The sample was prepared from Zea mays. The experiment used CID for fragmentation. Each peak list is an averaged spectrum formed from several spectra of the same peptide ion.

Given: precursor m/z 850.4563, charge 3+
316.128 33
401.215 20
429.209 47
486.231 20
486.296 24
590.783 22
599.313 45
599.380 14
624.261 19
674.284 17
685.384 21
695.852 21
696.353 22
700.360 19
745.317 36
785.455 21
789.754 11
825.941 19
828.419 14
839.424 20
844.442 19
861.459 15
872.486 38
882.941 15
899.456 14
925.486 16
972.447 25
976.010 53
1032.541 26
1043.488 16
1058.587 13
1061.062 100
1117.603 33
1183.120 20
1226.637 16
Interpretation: PSMIGITQAGSHPITSVSWLPTLR, probability 99%
Modifications: none
Chemical formula: C114H185N31O33S
Calculated mass: 2548.3472 Da
Explained intensity: 77%
Bond coverage: 16 of 23
Residues the ladder does not order: G10-H12, P13-I14, S16-V17, P21-R24
Fragment ions:
y20++: 1061.062
b4: 429.209
b6: 599.313
y7: 872.486
y21++: 1117.603
b3: 316.128
y4: 486.296
b12++: 590.783
b14++ isotope: 696.353
b14++: 695.852
y12++: 685.384
y6: 785.455
b5: 486.231
b17++: 839.424
a4: 401.215
y22++: 1183.120
b7: 700.360
y15++: 825.941
precursor-H2O+++: 844.442
y17++: 925.486
y23++: 1226.637
b18++: 882.941
y16++: 861.459
y5: 599.380
b8: 828.419
b9: 899.456
y9: 1058.587